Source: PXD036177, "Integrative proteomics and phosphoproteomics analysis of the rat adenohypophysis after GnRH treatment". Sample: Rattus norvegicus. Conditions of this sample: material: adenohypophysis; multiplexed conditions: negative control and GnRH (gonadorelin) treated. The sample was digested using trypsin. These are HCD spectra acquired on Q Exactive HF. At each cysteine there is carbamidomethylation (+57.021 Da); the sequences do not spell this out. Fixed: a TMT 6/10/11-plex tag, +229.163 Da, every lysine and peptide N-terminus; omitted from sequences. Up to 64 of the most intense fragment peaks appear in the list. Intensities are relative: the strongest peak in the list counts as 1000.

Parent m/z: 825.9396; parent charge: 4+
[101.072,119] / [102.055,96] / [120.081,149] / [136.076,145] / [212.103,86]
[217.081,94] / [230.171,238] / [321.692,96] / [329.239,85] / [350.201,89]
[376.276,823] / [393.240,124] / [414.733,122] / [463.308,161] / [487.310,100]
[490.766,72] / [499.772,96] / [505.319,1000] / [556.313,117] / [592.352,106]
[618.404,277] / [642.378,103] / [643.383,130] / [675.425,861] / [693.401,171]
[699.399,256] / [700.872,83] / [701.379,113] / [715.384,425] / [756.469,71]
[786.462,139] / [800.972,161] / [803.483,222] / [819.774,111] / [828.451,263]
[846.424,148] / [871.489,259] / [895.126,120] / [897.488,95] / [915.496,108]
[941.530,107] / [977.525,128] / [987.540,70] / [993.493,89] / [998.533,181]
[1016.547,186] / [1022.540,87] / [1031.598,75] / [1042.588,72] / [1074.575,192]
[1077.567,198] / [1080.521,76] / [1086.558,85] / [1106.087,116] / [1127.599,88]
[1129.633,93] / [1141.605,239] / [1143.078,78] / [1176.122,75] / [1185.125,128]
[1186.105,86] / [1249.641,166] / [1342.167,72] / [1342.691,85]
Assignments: {"101.072": "Imm-Q", "102.055": "Imm-E", "217.081": "internal SE", "230.171": "cleaved tag", "376.276": "y1", "393.240": "y5-H2O(2+)", "487.310": "y2-H2O", "505.319": "y2", "618.404": "y3", "675.425": "y4", "715.384": "b4", "786.462": "y5-NH3", "803.483": "y5", "871.489": "b13(2+)", "897.488": "b6-H2O", "915.496": "b6", "977.525": "b15(2+)", "998.533": "b7-H2O", "1016.547": "b7", "1022.540": "y17(2+)", "1077.567": "b17(2+)", "1086.558": "y18(2+)", "1106.087": "b18(2+)", "1129.633": "b8", "1141.605": "b19(2+)", "1185.125": "b20(2+)", "1249.641": "b21(2+)", "1342.167": "b23(2+)", "1342.691": "y23-NH3(2+)"}
Likeliest peptide: LEQDLSTIQSIQRPDAEGASEQGLEK
Chance of being right: 99%
Other contenders: none
Formula: C134[13C]8H236N36[15N]2O51; Calculated mass: 3299.7251 Da; Mass error: +1.3 ppm; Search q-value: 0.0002; From protein: Protein CASP (Cux1, F1M8J7); Order taken from the database: L1-D4, L5-S6, S10-R13, P14-D15, A16-E17
Likely also present: GEVAEMFSYEESNPKDPAAVTESK [z=4] - y2 463.308, y3 592.352, y4 693.401, b6 846.424, b7 993.493, y8 1031.598, b8 1080.521